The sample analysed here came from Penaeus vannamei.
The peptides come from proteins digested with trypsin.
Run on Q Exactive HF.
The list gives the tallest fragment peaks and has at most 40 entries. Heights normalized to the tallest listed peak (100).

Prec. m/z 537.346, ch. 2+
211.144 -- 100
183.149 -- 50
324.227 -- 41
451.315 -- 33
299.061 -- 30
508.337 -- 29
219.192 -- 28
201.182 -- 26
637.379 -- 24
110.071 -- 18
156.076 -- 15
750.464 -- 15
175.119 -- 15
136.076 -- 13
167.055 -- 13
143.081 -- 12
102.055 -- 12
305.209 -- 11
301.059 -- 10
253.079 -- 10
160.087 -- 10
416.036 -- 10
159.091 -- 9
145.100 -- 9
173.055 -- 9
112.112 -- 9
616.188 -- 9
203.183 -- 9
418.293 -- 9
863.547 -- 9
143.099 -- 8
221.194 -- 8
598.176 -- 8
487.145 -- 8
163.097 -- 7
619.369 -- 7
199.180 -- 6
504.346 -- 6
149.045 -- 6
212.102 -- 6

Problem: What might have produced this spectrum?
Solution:
1. IPLLADK(itraq8) (very likely, 90%)

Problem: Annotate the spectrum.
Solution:
| m/z | ion |
|---|---|
| 451.32 | y1 |
| 637.38 | y3 |
| 750.46 | y4 |
| 863.55 | y5 |
| 211.14 | b2 |
| 324.23 | b3 |
| 619.37 | y3-H2O |
| 183.15 | a2 |